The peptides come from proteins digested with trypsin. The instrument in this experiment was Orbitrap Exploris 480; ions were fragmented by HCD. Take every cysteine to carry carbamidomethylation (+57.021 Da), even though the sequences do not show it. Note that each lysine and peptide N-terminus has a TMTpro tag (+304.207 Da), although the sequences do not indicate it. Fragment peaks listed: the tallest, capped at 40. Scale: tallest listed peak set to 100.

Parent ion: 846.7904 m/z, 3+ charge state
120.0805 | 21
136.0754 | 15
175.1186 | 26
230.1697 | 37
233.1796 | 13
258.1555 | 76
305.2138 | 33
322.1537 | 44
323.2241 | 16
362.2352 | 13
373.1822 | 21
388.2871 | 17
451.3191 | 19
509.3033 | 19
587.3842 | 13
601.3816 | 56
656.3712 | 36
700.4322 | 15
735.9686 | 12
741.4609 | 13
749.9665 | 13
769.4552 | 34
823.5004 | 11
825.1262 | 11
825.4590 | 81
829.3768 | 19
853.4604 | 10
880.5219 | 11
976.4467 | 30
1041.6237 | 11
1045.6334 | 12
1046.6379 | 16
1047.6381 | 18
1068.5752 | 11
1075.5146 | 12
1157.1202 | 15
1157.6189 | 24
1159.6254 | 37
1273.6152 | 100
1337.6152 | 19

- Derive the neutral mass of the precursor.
  Computed: 2537.349 Da. Method: (m/z − 1.00728) × 3.

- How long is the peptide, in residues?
  The peptide has 17 residues.

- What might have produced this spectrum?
  GFFIKPTVFGGVQDDM[+15.9949]R (prob. 0.99)

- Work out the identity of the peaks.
  * 120.0805 = imm(F)
* 175.1186 = y1
* 258.1555 = y2-64
* 305.2138 = intact tag
* 322.1537 = y2
* 362.2352 = b1
* 373.1822 = y3-64
* 509.3033 = b2
* 601.3816 = b5^2
* 656.3712 = b3
* 700.4322 = b7^2
* 741.4609 = a4
* 749.9665 = b8^2
* 769.4552 = b4
* 823.5004 = b9^2
* 825.4590 = prec-64^3
* 829.3768 = y8-64
* 880.5219 = b11^2
* 976.4467 = y9-64
* 1075.5146 = y10-64
* 1273.6152 = y12-64
* 1337.6152 = y12